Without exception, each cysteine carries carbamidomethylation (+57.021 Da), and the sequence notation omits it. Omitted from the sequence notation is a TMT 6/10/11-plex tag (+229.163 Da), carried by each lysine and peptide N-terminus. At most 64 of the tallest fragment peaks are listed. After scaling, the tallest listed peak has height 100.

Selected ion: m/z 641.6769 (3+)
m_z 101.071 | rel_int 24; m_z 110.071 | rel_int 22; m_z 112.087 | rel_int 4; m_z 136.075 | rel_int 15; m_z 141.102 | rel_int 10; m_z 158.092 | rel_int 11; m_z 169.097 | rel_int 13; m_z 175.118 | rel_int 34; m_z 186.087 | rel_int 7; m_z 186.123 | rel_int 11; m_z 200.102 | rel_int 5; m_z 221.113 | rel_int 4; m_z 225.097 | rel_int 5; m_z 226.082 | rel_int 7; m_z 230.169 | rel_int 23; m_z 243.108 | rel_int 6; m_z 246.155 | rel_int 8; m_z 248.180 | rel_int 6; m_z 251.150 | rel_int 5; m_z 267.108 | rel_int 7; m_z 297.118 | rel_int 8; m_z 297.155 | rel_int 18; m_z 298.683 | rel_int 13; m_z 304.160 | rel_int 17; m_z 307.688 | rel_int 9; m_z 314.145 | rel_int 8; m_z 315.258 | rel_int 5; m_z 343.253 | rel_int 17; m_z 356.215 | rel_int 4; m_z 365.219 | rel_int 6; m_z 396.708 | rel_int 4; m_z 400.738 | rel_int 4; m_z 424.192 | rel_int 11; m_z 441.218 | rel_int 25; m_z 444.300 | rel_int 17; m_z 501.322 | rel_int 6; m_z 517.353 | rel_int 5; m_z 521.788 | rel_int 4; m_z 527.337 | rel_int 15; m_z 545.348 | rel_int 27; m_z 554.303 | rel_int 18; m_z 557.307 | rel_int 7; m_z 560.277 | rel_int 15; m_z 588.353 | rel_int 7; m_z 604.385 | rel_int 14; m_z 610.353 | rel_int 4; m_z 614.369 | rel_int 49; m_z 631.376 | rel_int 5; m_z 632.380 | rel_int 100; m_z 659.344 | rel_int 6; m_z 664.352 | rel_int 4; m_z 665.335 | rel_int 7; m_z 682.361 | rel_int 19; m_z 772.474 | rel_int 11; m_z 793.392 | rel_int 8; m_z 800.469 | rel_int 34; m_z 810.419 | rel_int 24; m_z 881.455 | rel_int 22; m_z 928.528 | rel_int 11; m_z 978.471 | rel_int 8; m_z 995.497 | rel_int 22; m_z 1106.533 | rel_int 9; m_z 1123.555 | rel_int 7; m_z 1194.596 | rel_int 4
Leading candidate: LTTSPAQNAQQLHER, confident, 99%
Calculated monoisotopic mass: 1922.0173 Da | Share of listed intensity explained: 83% | Measured neutral mass: 1922.009 Da
Fragment assignments:
101.071,imm Q
110.071,imm H
112.087,imm R-NH3
141.102,internal PA-CO
158.092,y1-NH3
169.097,internal PA
175.118,y1
186.087,internal NA
200.102,internal AQ
221.113,y3^2
230.169,intact tag
243.108,internal QN
251.150,internal LH
267.108,internal HE
297.155,internal PAQ
304.160,y2
314.145,internal AQN
315.258,a1
343.253,b1
396.708,y6-H2O^2
424.192,y3-NH3
441.218,y3
444.300,b2
517.353,a3
527.337,b3-H2O
545.348,b3
554.303,y4
604.385,a4
614.369,b4-H2O
632.380,b4
664.352,y5-H2O
665.335,y5-NH3
682.361,y5
772.474,a6
793.392,y6-NH3
800.469,b6
810.419,y6
881.455,y7
928.528,b7
978.471,y8-NH3
995.497,y8
1106.533,y9-NH3
1123.555,y9
1194.596,y10

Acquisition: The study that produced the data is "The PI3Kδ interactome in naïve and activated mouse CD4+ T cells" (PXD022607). The sample comes from Mus musculus. The sample: material: CD4+ T cell blasts; extract: streptavidin affinity purification; mixed: p110δ-AviTag vs control pull-down, unstimulated vs TCR-stimulated. The protein sample was treated with trypsin for digestion. Tandem mass spectra were obtained on Q Exactive Plus by means of HCD fragmentation.